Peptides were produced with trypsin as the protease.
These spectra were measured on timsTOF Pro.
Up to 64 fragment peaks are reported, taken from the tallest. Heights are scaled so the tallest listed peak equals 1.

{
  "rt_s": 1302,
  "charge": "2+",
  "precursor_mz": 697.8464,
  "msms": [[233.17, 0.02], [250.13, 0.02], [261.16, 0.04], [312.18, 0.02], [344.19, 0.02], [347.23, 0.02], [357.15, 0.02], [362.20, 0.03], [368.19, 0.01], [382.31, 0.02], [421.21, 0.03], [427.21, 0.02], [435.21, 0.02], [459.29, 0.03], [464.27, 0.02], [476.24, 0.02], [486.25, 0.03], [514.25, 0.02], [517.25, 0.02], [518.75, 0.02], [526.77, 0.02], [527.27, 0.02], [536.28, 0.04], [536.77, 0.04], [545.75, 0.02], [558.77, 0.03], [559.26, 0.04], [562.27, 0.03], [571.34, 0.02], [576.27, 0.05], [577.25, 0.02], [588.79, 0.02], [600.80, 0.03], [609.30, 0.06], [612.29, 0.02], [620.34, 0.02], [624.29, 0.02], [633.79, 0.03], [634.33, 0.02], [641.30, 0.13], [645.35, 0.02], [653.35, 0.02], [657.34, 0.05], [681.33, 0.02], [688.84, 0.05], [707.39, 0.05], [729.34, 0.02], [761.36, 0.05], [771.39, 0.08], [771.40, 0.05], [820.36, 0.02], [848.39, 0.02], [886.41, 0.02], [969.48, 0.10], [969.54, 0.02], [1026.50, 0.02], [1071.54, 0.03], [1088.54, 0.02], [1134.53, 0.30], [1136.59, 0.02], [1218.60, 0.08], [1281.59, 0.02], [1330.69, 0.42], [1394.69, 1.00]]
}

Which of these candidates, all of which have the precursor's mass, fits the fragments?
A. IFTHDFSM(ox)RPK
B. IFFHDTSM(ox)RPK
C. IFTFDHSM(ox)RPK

Candidate C: IFTFDHSM(ox)RPK.

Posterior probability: 99%
Fragment matches:
a2	233.17
b2	261.16
b3-H2O	344.19
b3	362.20
y8^2	517.25
y9-H2O^2	558.77
y9-NH3^2	559.26
b9^2	576.27
y10-CH4SO^2	609.30
y5	634.33
y10^2	641.30
precursor-H2O^2	688.84
y6-CH4SO	707.39
b6	761.36
y6	771.39
b7	848.39
y7	886.41
y8-CH4SO	969.48
y9	1134.53
y10	1281.59
precursor	1394.69